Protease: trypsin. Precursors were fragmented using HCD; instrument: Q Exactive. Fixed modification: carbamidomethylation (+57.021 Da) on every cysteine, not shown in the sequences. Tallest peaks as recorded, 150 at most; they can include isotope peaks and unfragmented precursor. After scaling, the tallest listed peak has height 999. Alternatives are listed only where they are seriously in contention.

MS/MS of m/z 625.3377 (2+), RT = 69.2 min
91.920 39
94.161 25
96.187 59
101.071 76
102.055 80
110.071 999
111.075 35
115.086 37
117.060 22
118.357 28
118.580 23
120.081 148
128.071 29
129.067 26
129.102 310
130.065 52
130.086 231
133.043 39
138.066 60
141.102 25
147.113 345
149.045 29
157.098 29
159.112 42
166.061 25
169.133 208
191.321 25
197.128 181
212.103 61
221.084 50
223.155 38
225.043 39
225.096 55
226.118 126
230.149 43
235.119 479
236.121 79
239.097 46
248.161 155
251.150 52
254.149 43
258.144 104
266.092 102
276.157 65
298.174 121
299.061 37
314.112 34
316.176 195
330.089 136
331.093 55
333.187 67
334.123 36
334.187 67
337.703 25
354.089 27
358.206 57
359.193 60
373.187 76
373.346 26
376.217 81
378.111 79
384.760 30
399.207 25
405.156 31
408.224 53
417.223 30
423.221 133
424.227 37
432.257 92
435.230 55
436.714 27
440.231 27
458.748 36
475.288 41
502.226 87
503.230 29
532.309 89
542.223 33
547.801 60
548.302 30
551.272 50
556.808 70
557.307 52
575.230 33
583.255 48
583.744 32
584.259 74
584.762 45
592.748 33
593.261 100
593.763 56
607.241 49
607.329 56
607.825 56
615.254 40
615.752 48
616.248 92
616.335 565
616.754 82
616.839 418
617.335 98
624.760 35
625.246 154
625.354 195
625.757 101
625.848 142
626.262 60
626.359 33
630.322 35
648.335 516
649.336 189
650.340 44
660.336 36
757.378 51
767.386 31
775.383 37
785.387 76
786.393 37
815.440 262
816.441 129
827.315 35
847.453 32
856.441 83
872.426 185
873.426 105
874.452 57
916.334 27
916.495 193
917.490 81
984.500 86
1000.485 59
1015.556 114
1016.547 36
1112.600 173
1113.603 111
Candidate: HPVTPWGVQTK
P(correct): 0.99
Calculated mass: 1248.6615 Da
Backbone bonds with an ion: 9 of 10
Peaks accounted for: Q immonium at 101.071, H immonium at 110.071, H immonium isotope at 111.075, y1-H2O at 129.102, y1-NH3 at 130.086, y1 at 147.113, GV internal at 157.098, PV-CO internal at 169.133, PV internal at 197.128, y2-H2O at 230.149, b2 at 235.119, b2 isotope at 236.121, y2 at 248.161, y5-NH3++ at 258.144, PVT internal at 298.174, b3-H2O at 316.176, y3-H2O at 358.206, y3-NH3 at 359.193, y3 at 376.217, y7++ at 408.224, b4-H2O at 417.223, b4 at 435.230, PWGV internal at 440.231, y8++ at 458.748, y4 at 475.288, y5 at 532.309, y10-H2O++ at 547.801, y10-H2O++ isotope at 548.302, y10++ at 556.808, y10++ isotope at 557.307, prec-H2O++ at 616.335, prec-H2O++ isotope at 616.839, b7-H2O at 757.378, b7 at 775.383, y7 at 815.440, y7 isotope at 816.441, b8-H2O at 856.441, b8 at 874.452, y8 at 916.495, y8 isotope at 917.490, b9-H2O at 984.500, y9 at 1015.556, y10 at 1112.600, y10 isotope at 1113.603